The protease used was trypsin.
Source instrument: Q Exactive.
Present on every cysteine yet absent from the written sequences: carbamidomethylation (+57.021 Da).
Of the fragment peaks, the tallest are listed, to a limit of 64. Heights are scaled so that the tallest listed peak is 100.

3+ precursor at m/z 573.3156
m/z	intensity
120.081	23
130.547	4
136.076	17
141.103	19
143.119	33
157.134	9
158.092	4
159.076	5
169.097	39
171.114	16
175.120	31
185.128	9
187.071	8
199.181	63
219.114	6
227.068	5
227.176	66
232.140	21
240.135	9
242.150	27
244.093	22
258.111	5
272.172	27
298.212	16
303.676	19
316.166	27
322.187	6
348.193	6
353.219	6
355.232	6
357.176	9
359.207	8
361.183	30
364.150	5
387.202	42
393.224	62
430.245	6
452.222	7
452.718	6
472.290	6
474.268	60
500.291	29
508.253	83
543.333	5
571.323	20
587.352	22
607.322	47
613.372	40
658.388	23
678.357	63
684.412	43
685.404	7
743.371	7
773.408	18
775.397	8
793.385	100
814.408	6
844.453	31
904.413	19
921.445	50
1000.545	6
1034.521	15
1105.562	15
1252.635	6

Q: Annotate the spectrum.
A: [(175.120, "y1 +R"), (322.187, "y2 +F"), (393.224, "y3 +A"), (508.253, "y4 +D"), (607.322, "y5 +V"), (678.357, "y6 +A"), (793.385, "y7 +D"), (921.445, "y8 +Q"), (1034.521, "y9 +L"), (1105.562, "y10 +A"), (1252.635, "y11 +F"), (227.176, "b2 +LL"), (298.212, "b3 +A"), (613.372, "b6 +PAF"), (684.412, "b7 +A"), (158.092, "y1-NH3"), (904.413, "y8-NH3"), (452.222, "y8-H2O 2+"), (452.718, "y8-NH3 2+"), (199.181, "a2"), (141.103, "int(AP-CO)"), (157.134, "int(LA-CO)"), (159.076, "int(DA-CO)"), (169.097, "int(AP)"), (185.128, "int(LA)"), (187.071, "int(DA)"), (219.114, "int(AF)"), (240.135, "int(APA)"), (244.093, "int(QD)"), (316.166, "int(PAF)"), (353.219, "int(LAPA)"), (357.176, "int(LQD)"), (387.202, "int(APAF)"), (500.291, "int(PAFAL)"), (120.081, "immonium F")]

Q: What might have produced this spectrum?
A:
1. LLAPAFALQDAVDAFR [confident]
Likely interfering peptide: AVALYAEGVADAILEGR [z=3] - b2 171.114, y2 232.140, b3 242.150, b4 355.232, y3 361.183, y4 474.268, y5 587.352, y6 658.388, b8 775.397, y8 844.453, y10 1000.545